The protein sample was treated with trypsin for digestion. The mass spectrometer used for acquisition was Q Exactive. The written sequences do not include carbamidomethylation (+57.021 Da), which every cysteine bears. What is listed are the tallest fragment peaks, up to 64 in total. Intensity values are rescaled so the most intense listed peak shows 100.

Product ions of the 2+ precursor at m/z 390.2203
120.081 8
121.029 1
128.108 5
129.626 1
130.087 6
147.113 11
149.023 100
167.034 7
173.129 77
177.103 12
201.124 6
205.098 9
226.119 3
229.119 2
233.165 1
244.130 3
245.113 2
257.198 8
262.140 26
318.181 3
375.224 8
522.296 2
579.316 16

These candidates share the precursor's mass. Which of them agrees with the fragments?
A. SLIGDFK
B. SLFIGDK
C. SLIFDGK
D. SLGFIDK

SLGFIDK, listed as D. Tally of matched b and y ions: 3 for A, 4 for B, 3 for C and 6 for D.

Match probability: 0.99
Fragment annotation: {"120.081": "imm F", "130.087": "y1-NH3", "147.113": "y1", "173.129": "a2", "177.103": "int(GF-CO)", "201.124": "b2", "205.098": "int(GF)", "229.119": "int(ID)", "244.130": "y2-H2O", "245.113": "y2-NH3", "262.140": "y2", "318.181": "int(LGF)", "375.224": "y3", "522.296": "y4", "579.316": "y5"}